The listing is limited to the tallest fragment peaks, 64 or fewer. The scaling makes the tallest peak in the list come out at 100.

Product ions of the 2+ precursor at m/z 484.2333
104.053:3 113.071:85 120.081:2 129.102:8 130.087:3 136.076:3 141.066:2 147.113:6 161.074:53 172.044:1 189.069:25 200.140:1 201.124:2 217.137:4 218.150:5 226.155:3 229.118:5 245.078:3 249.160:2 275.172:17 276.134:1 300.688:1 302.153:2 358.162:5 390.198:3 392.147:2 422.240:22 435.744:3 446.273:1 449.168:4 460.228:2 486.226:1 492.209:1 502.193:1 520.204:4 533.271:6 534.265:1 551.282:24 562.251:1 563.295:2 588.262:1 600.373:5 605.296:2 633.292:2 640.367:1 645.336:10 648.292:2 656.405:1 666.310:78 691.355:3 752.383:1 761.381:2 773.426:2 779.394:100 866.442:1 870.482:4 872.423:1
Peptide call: GMLDEFGAK
Posterior probability: 99%
Precursor mass error: +4.1 ppm; Source protein: Pyruvate dehydrogenase (Acetyl-transferring) (Celly_1956, F0RD77); Taxon: Cellulophaga lytica
Fragment annotation:
  104.053 immonium M
  120.081 immonium F
  129.102 y_1-H2O
  130.087 y_1-NH3
  147.113 y_1
  161.074 a_2
  189.069 b_2
  200.140 y_2-H2O
  201.124 y_2-NH3
  218.150 y_2
  229.118 int(LD)
  245.078 int(DE)
  275.172 y_3
  276.134 int(FGA)
  302.153 b_3
  358.162 int(LDE)
  390.198 y_7²⁺
  392.147 int(DEF)
  422.240 y_4
  449.168 int(DEFG)
  533.271 y_5-H2O
  551.282 y_5
  666.310 y_6
  761.381 y_7-H2O
  779.394 y_7

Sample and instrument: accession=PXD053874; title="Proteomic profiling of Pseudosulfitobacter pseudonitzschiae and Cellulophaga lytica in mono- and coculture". Organisms in this study: Cellulophaga lytica and Pseudosulfitobacter pseudonitzschiae. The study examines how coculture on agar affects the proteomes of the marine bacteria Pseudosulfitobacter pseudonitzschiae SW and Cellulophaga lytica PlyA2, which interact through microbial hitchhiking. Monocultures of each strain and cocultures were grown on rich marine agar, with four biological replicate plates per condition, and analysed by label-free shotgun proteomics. Recorded for this sample: material: cells from agar colonies; medium: RMAR agar (1.2% agar). For digestion, trypsin was used. Peptides were fragmented with HCD and the spectra were recorded on Orbitrap Exploris 480.